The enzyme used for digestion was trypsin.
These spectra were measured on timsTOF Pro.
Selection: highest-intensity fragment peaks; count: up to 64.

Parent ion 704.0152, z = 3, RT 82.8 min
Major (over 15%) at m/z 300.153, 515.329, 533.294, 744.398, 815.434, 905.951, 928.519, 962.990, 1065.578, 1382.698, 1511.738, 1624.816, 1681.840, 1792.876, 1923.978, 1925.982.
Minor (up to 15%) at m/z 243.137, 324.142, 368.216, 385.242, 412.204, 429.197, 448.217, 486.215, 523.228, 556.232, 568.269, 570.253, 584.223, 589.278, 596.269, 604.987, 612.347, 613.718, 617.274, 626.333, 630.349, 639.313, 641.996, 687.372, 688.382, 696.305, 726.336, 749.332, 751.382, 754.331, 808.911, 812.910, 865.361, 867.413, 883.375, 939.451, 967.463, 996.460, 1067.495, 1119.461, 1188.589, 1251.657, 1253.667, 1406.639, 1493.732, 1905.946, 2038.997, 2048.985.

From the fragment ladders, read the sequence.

The 3+ precursor at m/z 704.0152 corresponds to a neutral mass of 2109.024 Da.

y ions in order from the C-terminus, measured from water plus a proton (19.018):
y? 515.329: +496.311 = a stretch of undetermined residues
y? 630.349: +115.020 = D
y? 687.372: +57.023 = G
y? 744.398: +57.026 = G
y? 815.434: +71.036 = A
y? 928.519: +113.085 = L/I
y? 1065.578: +137.059 = H
y? 1251.657: +186.079 = W
y? 1382.698: +131.041 = M
y? 1511.738: +129.040 = E
y? 1624.816: +113.078 = L/I
y? 1681.840: +57.024 = G
y? 1923.978: +242.138 = a gap, perhaps E + L/I, or K + N
y? 2038.997: +115.019 = D
Beyond the last y ion, up to the whole peptide (MH+): 71.03 = A

b ladder (N-terminus first), start = proton (1.007):
b? 300.153: +299.146 = a gap, perhaps L/I + W
b? 429.197: +129.044 = E
b? 486.215: +57.018 = G

Joining the ladders at b 300.153 and y 1923.978: 113.09 = L/I

Partial sequence: ADLEGLEMWHLAGGD<496.311>. Each L may be isoleucine.

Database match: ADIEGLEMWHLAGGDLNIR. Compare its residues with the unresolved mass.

- LNIR: calculated 496.312, observed 496.311
The peptide's calculated mass is 2109.031 Da.

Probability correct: 0.99
Explained peaks: {"515.329": "y4", "630.349": "y5", "687.372": "y6", "744.398": "y7", "815.434": "y8", "928.519": "y9", "1065.578": "y10", "533.294": "y10^2", "1251.657": "y11", "626.333": "y11^2", "1382.698": "y12", "1511.738": "y13", "1624.816": "y14", "812.910": "y14^2", "1681.840": "y15", "905.951": "y16^2", "1923.978": "y17", "641.996": "y17^3", "2038.997": "y18", "300.153": "b3", "429.197": "b4", "486.215": "b5", "612.347": "y5-H2O", "1493.732": "y13-H2O", "1792.876": "y16-H2O", "1905.946": "y17-H2O", "324.142": "internal-WH", "568.269": "internal-MWHL", "584.223": "internal-EMWH"}